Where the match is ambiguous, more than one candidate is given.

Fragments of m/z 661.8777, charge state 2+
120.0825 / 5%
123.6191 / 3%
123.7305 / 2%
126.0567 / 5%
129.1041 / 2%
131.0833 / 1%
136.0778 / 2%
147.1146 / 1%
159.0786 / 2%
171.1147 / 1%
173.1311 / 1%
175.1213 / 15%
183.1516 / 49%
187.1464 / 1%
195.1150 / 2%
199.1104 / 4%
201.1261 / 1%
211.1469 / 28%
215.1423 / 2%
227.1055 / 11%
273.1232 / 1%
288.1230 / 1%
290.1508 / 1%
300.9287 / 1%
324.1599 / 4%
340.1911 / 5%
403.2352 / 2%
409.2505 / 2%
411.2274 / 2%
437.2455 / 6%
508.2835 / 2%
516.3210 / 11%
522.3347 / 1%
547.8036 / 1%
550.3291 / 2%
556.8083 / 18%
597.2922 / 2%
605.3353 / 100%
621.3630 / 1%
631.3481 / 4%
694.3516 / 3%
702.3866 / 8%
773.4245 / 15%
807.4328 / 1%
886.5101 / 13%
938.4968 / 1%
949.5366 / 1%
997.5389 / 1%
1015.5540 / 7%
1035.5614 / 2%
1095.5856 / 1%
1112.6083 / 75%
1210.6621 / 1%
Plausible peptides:
  LPPELAADIIDR (99%)
Modified residues: none | Mass error: +12.6 ppm | Explained intensity: 91% | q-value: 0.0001 | Taxon: Leuconostoc gelidum | Neutral mass: 1321.741 Da | Order taken from the database: none
Peak annotations: 175.12 -> y1 | 183.15 -> a2 | 195.12 -> internal-PP | 199.11 -> internal-PE-CO | 211.15 -> b2 | 227.11 -> internal-PE | 273.12 -> y2-NH3 | 290.15 -> y2 | 324.16 -> internal-PPE | 340.19 -> internal-PEL | 403.24 -> y3 | 409.25 -> a4 | 411.23 -> internal-PELA | 437.25 -> b4 | 508.28 -> y9²⁺ | 516.32 -> y4 | 522.33 -> a5 | 547.80 -> y10-H2O²⁺ | 550.33 -> b5 | 556.81 -> y10²⁺ | 597.29 -> internal-PELAAD | 605.34 -> y11²⁺ | 621.36 -> b6 | 631.35 -> y5 | 702.39 -> y6 | 773.42 -> y7 | 807.43 -> b8 | 886.51 -> y8 | 997.54 -> y9-H2O | 1015.55 -> y9 | 1095.59 -> y10-NH3 | 1112.61 -> y10

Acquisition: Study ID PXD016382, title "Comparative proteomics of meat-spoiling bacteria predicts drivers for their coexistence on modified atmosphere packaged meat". Recorded for this sample: material: bacterial cells; medium: meat simulation medium; time: exponential growth phase. The proteins had been digested by trypsin. Fragmentation by HCD; spectra measured on Q Exactive HF-X.